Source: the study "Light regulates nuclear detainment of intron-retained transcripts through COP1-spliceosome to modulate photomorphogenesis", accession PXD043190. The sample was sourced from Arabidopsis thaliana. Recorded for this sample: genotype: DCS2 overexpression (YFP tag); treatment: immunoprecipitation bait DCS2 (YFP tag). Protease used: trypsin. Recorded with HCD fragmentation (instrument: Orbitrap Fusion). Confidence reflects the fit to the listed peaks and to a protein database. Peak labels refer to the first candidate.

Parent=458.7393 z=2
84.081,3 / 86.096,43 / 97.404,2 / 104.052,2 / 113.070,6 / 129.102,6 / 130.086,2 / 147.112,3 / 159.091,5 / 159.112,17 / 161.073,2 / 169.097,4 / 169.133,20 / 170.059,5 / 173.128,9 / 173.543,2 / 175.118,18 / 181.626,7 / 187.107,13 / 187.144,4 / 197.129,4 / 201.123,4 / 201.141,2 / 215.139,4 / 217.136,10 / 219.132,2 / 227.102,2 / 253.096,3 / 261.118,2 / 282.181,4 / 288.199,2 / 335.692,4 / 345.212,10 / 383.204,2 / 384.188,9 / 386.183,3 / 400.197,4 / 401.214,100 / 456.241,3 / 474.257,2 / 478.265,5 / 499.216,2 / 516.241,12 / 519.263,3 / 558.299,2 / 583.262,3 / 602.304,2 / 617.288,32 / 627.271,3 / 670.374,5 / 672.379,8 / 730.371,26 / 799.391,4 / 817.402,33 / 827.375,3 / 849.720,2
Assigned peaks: y1 (175.118), y3 (401.214), y4 (516.241), y5 (617.288), y6 (730.371), y7 (817.402), b2 (187.107), y3-H2O (383.204), y3-NH3 (384.188), y4-NH3 (499.216), y7-H2O (799.391), y7-H2O^2+ (400.197), b2-H2O (169.097), b3-H2O (282.181), a2 (159.112), int. SL-CO (173.128), int. LT-CO (187.144), int. LT-H2O (197.129), int. SL (201.123), int. LT (215.139), int. PE (227.102), immonium L/I (86.096)
Shortlist:
#1 VSLTDPER, probability 0.99
Modified residues: none
Calculated monoisotopic mass: 915.4662 Da
Explained intensity: 71%
Neutral mass: 915.464 Da
Residues the ladder does not order: P6-E7